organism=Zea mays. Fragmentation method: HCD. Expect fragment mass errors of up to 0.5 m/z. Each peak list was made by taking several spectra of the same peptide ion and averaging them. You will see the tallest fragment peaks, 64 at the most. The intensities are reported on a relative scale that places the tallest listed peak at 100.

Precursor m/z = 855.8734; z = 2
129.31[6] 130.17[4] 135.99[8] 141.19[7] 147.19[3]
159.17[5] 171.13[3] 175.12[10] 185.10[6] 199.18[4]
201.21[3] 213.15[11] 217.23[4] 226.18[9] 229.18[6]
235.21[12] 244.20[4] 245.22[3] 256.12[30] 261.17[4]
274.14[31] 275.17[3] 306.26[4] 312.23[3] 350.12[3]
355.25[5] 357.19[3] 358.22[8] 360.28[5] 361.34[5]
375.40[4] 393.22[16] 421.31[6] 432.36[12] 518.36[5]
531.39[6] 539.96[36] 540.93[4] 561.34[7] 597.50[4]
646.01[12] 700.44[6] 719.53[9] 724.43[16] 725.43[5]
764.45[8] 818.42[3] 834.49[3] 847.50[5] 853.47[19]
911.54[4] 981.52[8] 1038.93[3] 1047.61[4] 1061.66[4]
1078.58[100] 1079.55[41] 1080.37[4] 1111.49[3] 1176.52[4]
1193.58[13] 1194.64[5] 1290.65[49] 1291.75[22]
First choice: ASDFPDPQEYEAWR, probability 0.99
Mods: none
Formula: C77H103N19O26
Theoretical neutral mass: 1709.7322 Da
Stretches of unproven order: A1-D3
Annotation: 135.99: Y immonium; 141.19: b2-H2O; 175.12: y1; 256.12: b3-H2O; 274.14: b3; 361.34: y2; 393.22: a4; 421.31: b4; 432.36: y3; 518.36: b5; 539.96: y8²⁺; 561.34: y4; 597.50: y9²⁺; 646.01: y10²⁺; 719.53: y11²⁺; 724.43: y5; 725.43: y5+i; 853.47: y6; 981.52: y7; 1078.58: y8; 1079.55: y8+i; 1176.52: y9-NH3; 1193.58: y9; 1194.64: y9+i; 1290.65: y10; 1291.75: y10+i